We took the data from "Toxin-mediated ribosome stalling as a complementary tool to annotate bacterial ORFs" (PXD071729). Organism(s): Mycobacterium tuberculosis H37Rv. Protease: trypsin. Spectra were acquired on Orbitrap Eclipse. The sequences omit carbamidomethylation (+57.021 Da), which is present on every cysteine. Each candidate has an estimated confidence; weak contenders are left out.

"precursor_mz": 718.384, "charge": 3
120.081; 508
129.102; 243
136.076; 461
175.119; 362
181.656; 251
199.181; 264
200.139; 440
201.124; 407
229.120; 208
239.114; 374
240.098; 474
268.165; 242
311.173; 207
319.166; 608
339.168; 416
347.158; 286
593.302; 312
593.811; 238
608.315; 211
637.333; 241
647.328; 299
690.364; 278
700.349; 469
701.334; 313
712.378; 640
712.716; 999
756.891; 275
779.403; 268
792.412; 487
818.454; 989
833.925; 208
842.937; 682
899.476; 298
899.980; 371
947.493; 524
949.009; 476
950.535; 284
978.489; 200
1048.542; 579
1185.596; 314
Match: QQVLTAVLDHTEPLSFAAGR, 0.98
Modifications: none
Matched intensity: 66%
Cleavages seen: 11 of 19
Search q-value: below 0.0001
Protein: Possible conserved membrane protein (Rv0412c, P96258)
Protein positions: 62-81
Interpreted peaks: 175.119 [y1]; 608.315 [y6]; 818.454 [y8]; 947.493 [y9]; 1048.542 [y10]; 1185.596 [y11]; 593.302 [y11 2+]; 756.891 [y14 2+]; 792.412 [y15 2+]; 842.937 [y16 2+]; 899.476 [y17 2+]; 949.009 [y18 2+]; 833.925 [y16-H2O 2+]; 239.114 [b2-H2O]; 240.098 [b2-NH3]; 339.168 [b3-NH3]; 950.535 [b9-H2O]; 712.378 [parent-H2O 3+]; 712.716 [parent-NH3 3+]; 201.124 [int. LS]; 229.120 [int. LD]; 120.081 [imm(F)]; 899.980 [y17 2+ 13C]